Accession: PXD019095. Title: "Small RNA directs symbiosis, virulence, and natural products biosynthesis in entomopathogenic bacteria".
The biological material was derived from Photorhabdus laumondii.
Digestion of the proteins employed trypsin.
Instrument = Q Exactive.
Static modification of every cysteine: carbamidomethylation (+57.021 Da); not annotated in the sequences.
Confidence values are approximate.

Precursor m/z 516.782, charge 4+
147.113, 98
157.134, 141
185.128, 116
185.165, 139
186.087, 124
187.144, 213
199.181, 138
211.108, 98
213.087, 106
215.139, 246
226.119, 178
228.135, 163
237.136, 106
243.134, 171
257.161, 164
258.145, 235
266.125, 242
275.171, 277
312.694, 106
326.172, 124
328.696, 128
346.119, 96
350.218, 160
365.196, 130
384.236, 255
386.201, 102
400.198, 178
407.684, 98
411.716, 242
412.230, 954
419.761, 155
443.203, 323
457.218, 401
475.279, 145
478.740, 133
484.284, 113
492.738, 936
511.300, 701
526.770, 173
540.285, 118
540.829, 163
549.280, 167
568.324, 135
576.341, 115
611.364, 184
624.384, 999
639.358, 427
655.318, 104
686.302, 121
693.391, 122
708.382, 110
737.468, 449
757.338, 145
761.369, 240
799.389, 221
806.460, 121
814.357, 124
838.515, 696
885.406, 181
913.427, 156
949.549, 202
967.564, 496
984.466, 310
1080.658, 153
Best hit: VQRPSACNALETLLVHQK
Probability: 99%
Bonds covered: 15 of 17
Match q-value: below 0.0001
Protein match: Gamma-glutamyl phosphate reductase (proA, Q7N7B1)
Protein positions: 247-264
Order not shown by the fragments: V1-Q2, P4-S5
Assigned peaks:
147.113, 98 [y1]
157.134, 141 [int(AL-CO)]
185.128, 116 [int(AL)]
185.165, 139 [?]
186.087, 124 [int(NA)]
187.144, 213 [int(TL-CO)]
199.181, 138 [?]
211.108, 98 [b2-NH3]
213.087, 106 [?]
215.139, 246 [int(TL)]
226.119, 178 [?]
228.135, 163 [b2]
237.136, 106 [int(VH)]
243.134, 171 [int(LE)]
257.161, 164 [y2-H2O]
258.145, 235 [y2-NH3]
266.125, 242 [int(HQ)]
275.171, 277 [y2]
312.694, 106 [y5 2+]
326.172, 124 [?]
328.696, 128 [?]
346.119, 96 [int(ACN)]
350.218, 160 [int(LVH)]
365.196, 130 [int(VHQ)]
384.236, 255 [b3]
386.201, 102 [?]
400.198, 178 [b7 2+]
407.684, 98 [?]
411.716, 242 [?]
412.230, 954 [y3]
419.761, 155 [y7 2+]
443.203, 323 [?]
457.218, 401 [b8 2+]
475.279, 145 [y8-H2O 2+]
478.740, 133 [?]
484.284, 113 [y8 2+]
492.738, 936 [b9 2+]
511.300, 701 [y4]
526.770, 173 [?]
540.285, 118 [?]
540.829, 163 [y9 2+]
549.280, 167 [b10 2+]
568.324, 135 [b5]
576.341, 115 [y10 2+]
611.364, 184 [a6]
624.384, 999 [y5]
639.358, 427 [b6]
655.318, 104 [b12-H2O 2+]
686.302, 121 [?]
693.391, 122 [?]
708.382, 110 [?]
737.468, 449 [y6]
757.338, 145 [?]
761.369, 240 [?]
799.389, 221 [b7]
806.460, 121 [?]
814.357, 124 [?]
838.515, 696 [y7]
885.406, 181 [?]
913.427, 156 [b8]
949.549, 202 [y8-H2O]
967.564, 496 [y8]
984.466, 310 [b9]
1080.658, 153 [?]